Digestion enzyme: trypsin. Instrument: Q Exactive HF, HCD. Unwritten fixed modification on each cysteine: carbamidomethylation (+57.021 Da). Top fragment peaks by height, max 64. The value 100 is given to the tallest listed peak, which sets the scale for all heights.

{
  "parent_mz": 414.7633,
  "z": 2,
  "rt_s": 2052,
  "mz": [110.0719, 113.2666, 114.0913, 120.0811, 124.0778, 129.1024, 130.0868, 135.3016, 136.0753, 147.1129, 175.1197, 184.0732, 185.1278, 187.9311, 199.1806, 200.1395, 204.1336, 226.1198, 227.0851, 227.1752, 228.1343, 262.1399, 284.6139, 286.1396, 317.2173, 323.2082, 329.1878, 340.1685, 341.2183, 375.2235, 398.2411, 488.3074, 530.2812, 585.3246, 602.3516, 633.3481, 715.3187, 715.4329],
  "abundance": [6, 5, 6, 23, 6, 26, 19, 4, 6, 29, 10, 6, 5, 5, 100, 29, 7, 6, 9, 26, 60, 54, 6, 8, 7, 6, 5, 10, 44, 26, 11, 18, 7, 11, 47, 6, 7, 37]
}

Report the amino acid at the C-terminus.
K, that is, lysine.

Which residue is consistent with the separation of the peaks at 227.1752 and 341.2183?
The difference is 114.0431, which corresponds to asparagine (N), residue mass 114.0429.

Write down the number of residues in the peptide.
7 residues long.

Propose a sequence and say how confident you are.
LLNLIDK
Confidence in the match: confident

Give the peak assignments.
- 147.1129: y1
- 262.1399: y2
- 375.2235: y3
- 488.3074: y4
- 602.3516: y5
- 715.4329: y6
- 227.1752: b2
- 341.2183: b3
- 129.1024: y1-H2O
- 130.0868: y1-NH3
- 585.3246: y5-NH3
- 323.2082: b3-H2O
- 199.1806: a2
- 200.1395: LN-CO internal
- 228.1343: LN internal